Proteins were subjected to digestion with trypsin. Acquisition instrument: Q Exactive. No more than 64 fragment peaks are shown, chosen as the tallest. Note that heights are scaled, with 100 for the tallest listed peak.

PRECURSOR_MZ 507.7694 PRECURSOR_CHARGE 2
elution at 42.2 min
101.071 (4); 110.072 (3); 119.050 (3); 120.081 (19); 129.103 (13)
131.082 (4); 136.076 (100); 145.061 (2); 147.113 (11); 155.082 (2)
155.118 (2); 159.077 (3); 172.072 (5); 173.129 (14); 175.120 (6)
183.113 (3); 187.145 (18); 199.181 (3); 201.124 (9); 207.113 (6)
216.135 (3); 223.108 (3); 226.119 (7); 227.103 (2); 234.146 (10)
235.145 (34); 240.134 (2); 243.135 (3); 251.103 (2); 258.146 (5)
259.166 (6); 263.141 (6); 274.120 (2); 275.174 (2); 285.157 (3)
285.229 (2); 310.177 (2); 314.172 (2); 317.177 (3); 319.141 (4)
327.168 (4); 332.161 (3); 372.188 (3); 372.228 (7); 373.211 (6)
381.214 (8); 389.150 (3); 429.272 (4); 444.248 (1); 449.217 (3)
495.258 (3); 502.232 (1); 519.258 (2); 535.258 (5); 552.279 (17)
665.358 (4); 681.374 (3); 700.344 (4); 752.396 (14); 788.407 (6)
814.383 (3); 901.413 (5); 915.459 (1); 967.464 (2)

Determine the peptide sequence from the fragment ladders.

Given a precursor m/z of 507.7694 and a charge of 2+, the neutral mass equals 1013.524 Da.

y series, reading in from the C-terminus, initial value water plus a proton (19.018):
y1 147.113: +128.095 = K
y2 234.146: +87.033 = S
y3 381.214: +147.068 = F
y4 495.258: +114.044 = N
y5 552.279: +57.021 = G
y6 665.358: +113.079 = L/I
y7 752.396: +87.038 = S
y8 915.459: +163.063 = Y
From the last y ion to the whole peptide (MH+): 99.07 = V

The peptide comes out as VYSIGNFSK, calculated mass 1013.518 Da. Telling L from I takes more than these masses.

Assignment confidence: almost certain
Fragment ions: {"y1": 147.113, "y2": 234.146, "y3": 381.214, "y4": 495.258, "y5": 552.279, "y6": 665.358, "y7": 752.396, "y8": 915.459, "b2": 263.141, "y1-H2O": 129.103, "y2-H2O": 216.135, "y5-NH3": 535.258, "b3-H2O": 332.161, "a2": 235.145, "internal-GN": 172.072, "internal-SI-CO": 173.129, "internal-SI-H2O": 183.113, "internal-SI": 201.124, "internal-YS-CO": 223.108, "internal-SIG-H2O": 240.134, "internal-YS": 251.103, "internal-SIG": 258.146, "internal-IGN": 285.157, "internal-GNF": 319.141, "internal-SIGN": 372.188, "imm F": 120.081, "imm Y": 136.076}